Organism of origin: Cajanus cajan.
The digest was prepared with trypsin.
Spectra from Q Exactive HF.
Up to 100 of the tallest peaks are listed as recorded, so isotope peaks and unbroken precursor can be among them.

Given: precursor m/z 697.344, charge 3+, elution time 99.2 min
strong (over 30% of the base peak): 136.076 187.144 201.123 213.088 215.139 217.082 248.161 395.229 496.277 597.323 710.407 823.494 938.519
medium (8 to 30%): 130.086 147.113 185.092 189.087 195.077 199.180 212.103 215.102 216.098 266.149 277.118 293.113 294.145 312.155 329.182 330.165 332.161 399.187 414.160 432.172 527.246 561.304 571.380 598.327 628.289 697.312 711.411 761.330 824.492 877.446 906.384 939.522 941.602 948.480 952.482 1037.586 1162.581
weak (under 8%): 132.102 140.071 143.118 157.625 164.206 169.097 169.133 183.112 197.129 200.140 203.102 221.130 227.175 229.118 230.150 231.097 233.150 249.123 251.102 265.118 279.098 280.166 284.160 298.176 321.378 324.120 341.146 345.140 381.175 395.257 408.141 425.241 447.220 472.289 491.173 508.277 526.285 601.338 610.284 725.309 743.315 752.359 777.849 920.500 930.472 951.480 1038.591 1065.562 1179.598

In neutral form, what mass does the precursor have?
2089.010 Da, calculated as (m/z − 1.00728) × 3.

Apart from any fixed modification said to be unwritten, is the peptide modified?
No reportable modification.

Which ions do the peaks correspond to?
y_1-NH3 = 130.09; immonium Y = 136.08; y_1 = 147.11; TV-H2O internal = 183.11; IT-CO internal = 187.14; TD-CO internal = 189.09; IT-H2O internal = 197.13; LI-CO internal = 199.18; TV internal = 201.12; a_2 = 203.10; b_2-H2O = 213.09; VD internal = 215.10; IT internal = 215.14; SQ internal = 216.10; TD internal = 217.08; TF-CO internal = 221.13; LI internal = 227.18; EV internal = 229.12; y_2-H2O = 230.15; b_2 = 231.10; y_2 = 248.16; TF internal = 249.12; DY-CO internal = 251.10; YE-CO internal = 265.12; DY internal = 279.10; YE internal = 293.11; b_3-H2O = 312.16; b_3 = 330.17; QTD internal = 345.14; y_3 = 395.23; b_4-H2O = 399.19; DYE internal = 408.14; SQTD internal = 432.17; y_4 = 496.28; b_5-H2O = 527.25; y_5 = 597.32; y_5 isotope = 598.33; b_6-H2O = 628.29; y_6 = 710.41; y_6 isotope = 711.41; b_7-H2O = 743.32; b_7 = 761.33; y_7 = 823.49; y_7 isotope = 824.49; b_8-H2O = 906.38; y_8-H2O = 920.50; y_16 2+ = 930.47; y_8 = 938.52; y_8 isotope = 939.52; y_9 = 1037.59; y_9 isotope = 1038.59

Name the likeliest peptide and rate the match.
1. ETVSQTDYEVDLITTFTK - 99%

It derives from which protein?
Thylakoid lumenal 29 kDa protein, chloroplastic (KK1_005204, A0A151U028), residues 303 to 320.

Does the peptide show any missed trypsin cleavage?
There are none.

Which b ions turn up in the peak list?
b2, b3 and b7.